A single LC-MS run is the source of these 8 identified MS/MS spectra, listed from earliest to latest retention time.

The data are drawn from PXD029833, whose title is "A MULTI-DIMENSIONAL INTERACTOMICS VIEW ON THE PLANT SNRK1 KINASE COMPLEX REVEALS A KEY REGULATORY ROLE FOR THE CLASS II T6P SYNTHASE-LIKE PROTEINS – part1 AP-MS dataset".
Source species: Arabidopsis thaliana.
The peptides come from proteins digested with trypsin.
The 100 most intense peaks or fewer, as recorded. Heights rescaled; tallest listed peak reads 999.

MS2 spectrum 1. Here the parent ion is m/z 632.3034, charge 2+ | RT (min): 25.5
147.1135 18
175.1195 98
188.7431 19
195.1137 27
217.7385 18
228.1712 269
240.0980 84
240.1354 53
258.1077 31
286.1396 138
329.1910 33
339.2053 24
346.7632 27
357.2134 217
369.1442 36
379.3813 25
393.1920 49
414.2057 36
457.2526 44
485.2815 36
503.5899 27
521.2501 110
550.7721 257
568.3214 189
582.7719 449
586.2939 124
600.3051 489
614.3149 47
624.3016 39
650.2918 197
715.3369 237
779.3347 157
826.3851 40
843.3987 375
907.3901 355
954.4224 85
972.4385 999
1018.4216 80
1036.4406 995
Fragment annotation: 175.1195 y1; 393.1920 y3; 521.2501 y4; 650.2918 y5; 779.3347 y6; 907.3901 y7; 1036.4406 y8; 582.7719 y9²⁺; 228.1712 b2; 357.2134 b3; 614.3149 b5; 329.1910 y3-CH4SO; 457.2526 y4-CH4SO; 586.2939 y5-CH4SO; 715.3369 y6-CH4SO; 843.3987 y7-CH4SO; 972.4385 y8-CH4SO; 1018.4216 y8-H2O; 550.7721 y9-CH4SO²⁺; 339.2053 b3-H2O; 600.3051 parent-CH4SO²⁺; 240.0980 internal EQ-H2O; 258.1077 internal EQ
Peptide: VKEQEEQAM(ox)R - very high, 99%
Share of listed intensity explained: 88%

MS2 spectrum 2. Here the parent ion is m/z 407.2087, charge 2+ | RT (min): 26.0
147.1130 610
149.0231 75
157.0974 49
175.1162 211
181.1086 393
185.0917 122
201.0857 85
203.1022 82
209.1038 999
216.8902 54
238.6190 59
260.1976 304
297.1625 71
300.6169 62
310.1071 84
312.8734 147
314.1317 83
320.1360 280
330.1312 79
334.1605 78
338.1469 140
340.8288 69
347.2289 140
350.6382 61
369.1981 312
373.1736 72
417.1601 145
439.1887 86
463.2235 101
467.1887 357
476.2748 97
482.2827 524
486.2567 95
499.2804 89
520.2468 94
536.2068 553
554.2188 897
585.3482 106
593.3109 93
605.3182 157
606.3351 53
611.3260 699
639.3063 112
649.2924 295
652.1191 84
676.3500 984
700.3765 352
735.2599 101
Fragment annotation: 147.1130 y1; 260.1976 y2; 347.2289 y3; 476.2748 y4; 605.3182 y5; 676.3500 y6; 209.1038 b2; 338.1469 b3; 467.1887 b4; 554.2188 b5; 334.1605 b6²⁺; 320.1360 b3-H2O; 536.2068 b5-H2O; 649.2924 b6-H2O; 181.1086 a2; 201.0857 internal AE; 330.1312 internal AEE; 417.1601 internal AEES
Peptide: HAEESLK - very high, 99%
Share of listed intensity explained: 61%

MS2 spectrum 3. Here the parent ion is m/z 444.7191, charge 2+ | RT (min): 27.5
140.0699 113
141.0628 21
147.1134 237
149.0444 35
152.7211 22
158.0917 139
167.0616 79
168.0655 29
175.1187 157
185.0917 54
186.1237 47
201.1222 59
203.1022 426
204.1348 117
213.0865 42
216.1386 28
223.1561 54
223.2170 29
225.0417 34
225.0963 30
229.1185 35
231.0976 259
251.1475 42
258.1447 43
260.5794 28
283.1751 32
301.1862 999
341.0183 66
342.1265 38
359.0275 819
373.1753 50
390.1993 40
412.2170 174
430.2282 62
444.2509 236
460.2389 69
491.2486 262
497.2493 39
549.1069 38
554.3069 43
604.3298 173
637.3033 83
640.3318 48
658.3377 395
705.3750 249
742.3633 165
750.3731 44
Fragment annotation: 147.1134 y1; 204.1348 y2; 301.1862 y3; 430.2282 y4; 658.3377 y6; 231.0976 b2; 186.1237 y2-H2O; 283.1751 y3-H2O; 412.2170 y4-H2O; 640.3318 y6-H2O; 213.0865 b2-H2O; 342.1265 b3-H2O; 203.1022 a2; 201.1222 internal EV-CO; 229.1185 internal EV
Peptide: TEEVEPGK - very high, 98%
Share of listed intensity explained: 47%

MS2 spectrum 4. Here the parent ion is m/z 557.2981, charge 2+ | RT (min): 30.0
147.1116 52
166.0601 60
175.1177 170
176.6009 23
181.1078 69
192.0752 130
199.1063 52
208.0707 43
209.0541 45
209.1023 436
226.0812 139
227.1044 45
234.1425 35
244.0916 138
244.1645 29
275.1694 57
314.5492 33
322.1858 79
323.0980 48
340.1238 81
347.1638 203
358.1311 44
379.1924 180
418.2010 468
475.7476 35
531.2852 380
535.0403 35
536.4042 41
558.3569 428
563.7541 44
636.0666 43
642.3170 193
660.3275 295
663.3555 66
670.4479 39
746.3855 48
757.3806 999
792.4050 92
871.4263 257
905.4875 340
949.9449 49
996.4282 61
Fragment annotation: 147.1116 y1; 234.1425 y2; 663.3555 y6; 792.4050 y7; 905.4875 y8; 209.1023 b2; 322.1858 b3; 181.1078 a2
Peptide: AHLETTNLSK - very high, 98%
Share of listed intensity explained: 19%
Likely co-fragmented peptide: ENNPELAGDR [z=2] - 175.1177 y1; 244.0916 b2; 347.1638 y3; 358.1311 b3; 418.2010 y4; 531.2852 y5; 660.3275 y6; 757.3806 y7; 871.4263 y8

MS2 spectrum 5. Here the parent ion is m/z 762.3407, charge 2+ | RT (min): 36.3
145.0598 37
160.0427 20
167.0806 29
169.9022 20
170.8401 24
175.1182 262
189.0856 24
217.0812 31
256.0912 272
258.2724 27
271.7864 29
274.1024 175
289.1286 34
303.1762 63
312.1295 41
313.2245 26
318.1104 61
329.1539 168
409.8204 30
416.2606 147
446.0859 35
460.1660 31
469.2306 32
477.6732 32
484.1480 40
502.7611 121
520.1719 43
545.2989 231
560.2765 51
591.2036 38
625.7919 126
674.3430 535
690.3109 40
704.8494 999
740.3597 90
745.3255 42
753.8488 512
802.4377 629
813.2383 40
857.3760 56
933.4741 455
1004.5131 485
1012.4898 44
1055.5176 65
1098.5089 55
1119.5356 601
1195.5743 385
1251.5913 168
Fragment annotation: 175.1182 y1; 303.1762 y2; 416.2606 y3; 545.2989 y4; 674.3430 y5; 802.4377 y6; 933.4741 y7; 1004.5131 y8; 502.7611 y8²⁺; 1119.5356 y9; 560.2765 y9²⁺; 625.7919 y10²⁺; 690.3109 y11²⁺; 145.0598 b2; 274.1024 b3; 520.1719 b5; 591.2036 b6; 256.0912 b3-H2O; 189.0856 internal SE-CO; 217.0812 internal SE; 318.1104 internal MDA
Peptide: GSEMDAMKEEIQR - high, 90%
Share of listed intensity explained: 59%

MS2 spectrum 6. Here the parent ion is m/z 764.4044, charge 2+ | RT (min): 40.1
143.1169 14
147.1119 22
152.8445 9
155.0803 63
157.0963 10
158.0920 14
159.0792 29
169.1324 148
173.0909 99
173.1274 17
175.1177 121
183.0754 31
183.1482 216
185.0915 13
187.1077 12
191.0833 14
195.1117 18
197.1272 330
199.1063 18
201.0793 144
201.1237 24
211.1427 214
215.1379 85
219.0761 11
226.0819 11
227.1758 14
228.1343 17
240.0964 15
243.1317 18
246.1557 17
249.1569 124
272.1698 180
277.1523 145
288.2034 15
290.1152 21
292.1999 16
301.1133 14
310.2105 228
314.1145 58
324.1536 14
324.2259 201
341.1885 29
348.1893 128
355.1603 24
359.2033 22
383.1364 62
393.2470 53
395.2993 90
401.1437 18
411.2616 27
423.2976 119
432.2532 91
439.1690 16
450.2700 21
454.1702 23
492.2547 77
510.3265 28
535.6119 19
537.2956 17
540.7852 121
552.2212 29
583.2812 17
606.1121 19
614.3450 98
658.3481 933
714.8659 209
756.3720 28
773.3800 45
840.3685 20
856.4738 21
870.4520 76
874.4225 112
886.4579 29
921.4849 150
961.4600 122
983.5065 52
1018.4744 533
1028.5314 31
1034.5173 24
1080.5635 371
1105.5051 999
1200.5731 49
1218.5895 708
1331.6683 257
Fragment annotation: 175.1177 y1; 246.1557 y2; 432.2532 y4; 658.3481 y6; 773.3800 y7; 874.4225 y8; 961.4600 y9; 1018.4744 y10; 1105.5051 y11; 1218.5895 y12; 1331.6683 y13; 714.8659 y14²⁺; 197.1272 b2; 310.2105 b3; 423.2976 b4; 510.3265 b5; 870.4520 b9; 158.0920 y1-NH3; 1200.5731 y12-H2O; 292.1999 b3-H2O; 169.1324 a2; 395.2993 a4; 173.1274 internal LS-CO; 183.1482 internal PI-CO; 187.1077 internal SV; 201.1237 internal LS; 211.1427 internal PI; 227.1758 internal IL; 324.2259 internal PIL
Peptide: VPILSGSTDPESVAR - very high, 99%
Share of listed intensity explained: 68%

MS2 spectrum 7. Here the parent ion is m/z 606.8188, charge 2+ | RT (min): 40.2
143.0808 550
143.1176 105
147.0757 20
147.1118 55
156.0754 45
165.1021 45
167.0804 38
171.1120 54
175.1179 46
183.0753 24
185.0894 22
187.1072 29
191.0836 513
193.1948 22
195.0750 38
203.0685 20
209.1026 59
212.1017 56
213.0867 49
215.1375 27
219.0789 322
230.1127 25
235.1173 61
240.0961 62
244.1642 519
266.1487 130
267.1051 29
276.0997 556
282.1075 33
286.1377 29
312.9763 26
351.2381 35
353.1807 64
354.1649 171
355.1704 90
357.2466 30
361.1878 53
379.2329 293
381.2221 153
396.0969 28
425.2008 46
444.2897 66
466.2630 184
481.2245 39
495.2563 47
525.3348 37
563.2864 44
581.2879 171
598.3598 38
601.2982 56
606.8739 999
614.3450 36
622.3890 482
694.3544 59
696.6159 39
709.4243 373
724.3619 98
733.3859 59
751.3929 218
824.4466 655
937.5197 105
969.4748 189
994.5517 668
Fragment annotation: 147.1118 y1; 244.1642 y2; 357.2466 y3; 525.3348 y5; 622.3890 y6; 709.4243 y7; 824.4466 y8; 994.5517 y10; 219.0789 b2; 276.0997 b3; 191.0836 a2; 143.1176 internal GL-CO; 167.0804 internal SP-H2O; 171.1120 internal GL; 185.0894 internal SP; 266.1487 internal PPA; 286.1377 internal GLD; 353.1807 internal SPPA; 379.2329 internal PPAI
Peptide: SMGLDSPPAIPK - very high, 99%
Share of listed intensity explained: 54%

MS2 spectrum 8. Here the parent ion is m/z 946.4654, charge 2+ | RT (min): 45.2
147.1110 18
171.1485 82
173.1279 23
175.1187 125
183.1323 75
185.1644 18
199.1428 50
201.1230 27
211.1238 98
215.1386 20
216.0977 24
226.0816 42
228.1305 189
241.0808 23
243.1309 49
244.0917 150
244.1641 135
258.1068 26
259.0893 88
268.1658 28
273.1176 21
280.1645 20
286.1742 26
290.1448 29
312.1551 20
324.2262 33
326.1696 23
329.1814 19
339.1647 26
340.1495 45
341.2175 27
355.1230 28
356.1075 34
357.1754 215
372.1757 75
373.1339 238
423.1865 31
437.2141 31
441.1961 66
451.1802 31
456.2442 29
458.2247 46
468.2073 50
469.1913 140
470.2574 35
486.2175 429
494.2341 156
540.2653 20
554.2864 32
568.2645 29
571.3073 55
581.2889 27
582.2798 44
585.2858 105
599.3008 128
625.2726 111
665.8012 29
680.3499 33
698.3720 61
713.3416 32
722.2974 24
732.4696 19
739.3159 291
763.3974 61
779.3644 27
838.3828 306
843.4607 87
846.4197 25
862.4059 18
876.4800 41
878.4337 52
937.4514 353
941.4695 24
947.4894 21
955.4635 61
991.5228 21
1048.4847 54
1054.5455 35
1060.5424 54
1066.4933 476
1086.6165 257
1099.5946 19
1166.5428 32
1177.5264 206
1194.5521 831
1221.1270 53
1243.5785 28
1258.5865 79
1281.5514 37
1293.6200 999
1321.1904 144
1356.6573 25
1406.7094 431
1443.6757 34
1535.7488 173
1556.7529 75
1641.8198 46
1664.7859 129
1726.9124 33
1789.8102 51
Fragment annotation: 175.1187 y1; 290.1448 y2; 437.2141 y3; 494.2341 y4; 625.2726 y5; 739.3159 y6; 838.3828 y7; 937.4514 y8; 1066.4933 y9; 1194.5521 y10; 1293.6200 y11; 1406.7094 y12; 1535.7488 y13; 1664.7859 y14; 228.1305 b2; 357.1754 b3; 486.2175 b4; 599.3008 b5; 698.3720 b6; 955.4635 b8; 1054.5455 b9; 273.1176 y2-NH3; 1048.4847 y9-H2O; 1177.5264 y10-NH3; 339.1647 b3-H2O; 340.1495 b3-NH3; 468.2073 b4-H2O; 469.1913 b4-NH3; 581.2889 b5-H2O; 582.2798 b5-NH3; 329.1814 a3; 458.2247 a4; 571.3073 a5; 171.1485 internal VV-CO; 199.1428 internal VV; 215.1386 internal EI-CO; 216.0977 internal NE-CO; 226.0816 internal NE-H2O; 241.0808 internal EE-H2O; 243.1309 internal EI; 244.0917 internal NE; 258.1068 internal QE; 259.0893 internal EE; 341.2175 internal IVQ; 355.1230 internal NEE-H2O; 372.1757 internal EEI; 373.1339 internal NEE; 456.2442 internal VQEV; 470.2574 internal EIVQ
Peptide: INEEIVQEVVNMGFDR - very high, 99%
Share of listed intensity explained: 75%